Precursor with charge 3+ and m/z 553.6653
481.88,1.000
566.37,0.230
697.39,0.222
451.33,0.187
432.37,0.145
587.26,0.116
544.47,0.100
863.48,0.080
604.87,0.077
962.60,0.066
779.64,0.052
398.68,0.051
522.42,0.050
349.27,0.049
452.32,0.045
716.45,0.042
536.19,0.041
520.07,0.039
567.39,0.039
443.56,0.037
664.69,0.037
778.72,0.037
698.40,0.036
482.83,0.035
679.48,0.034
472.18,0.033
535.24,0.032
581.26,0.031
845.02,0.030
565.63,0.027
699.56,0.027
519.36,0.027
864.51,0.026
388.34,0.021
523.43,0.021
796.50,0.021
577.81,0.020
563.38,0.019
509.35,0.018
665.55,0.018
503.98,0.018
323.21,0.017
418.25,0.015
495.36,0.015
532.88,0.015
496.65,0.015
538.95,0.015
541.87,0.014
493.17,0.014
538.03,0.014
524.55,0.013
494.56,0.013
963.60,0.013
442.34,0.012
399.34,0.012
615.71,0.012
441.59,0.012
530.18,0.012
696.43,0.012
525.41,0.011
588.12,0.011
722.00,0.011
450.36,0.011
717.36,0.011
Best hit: [TMTpro]-IFMVLEGNK[TMTpro]
Confidence in the match: toss-up, 50%
Alternative assignments: -
Measured neutral mass: 1657.974 Da
Interpreted peaks:
y1 451.33
y6 2+ 481.88
b6 2+ 519.36
b8 2+ 604.87
y1 iso1 452.32

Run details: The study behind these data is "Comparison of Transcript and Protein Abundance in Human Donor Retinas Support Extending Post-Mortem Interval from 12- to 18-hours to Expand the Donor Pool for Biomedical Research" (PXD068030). Sample source (organism): Homo sapiens. Recorded for this sample: material: retina (macular punch inferior to fovea); mixed in multiplex: post-mortem interval 12 h and 18 h, 7 donors; fraction: high pH fraction 34% acetonitrile. The sample was digested using trypsin. Setup: Orbitrap Eclipse, CID. Expect fragment mass errors of up to 0.5 m/z.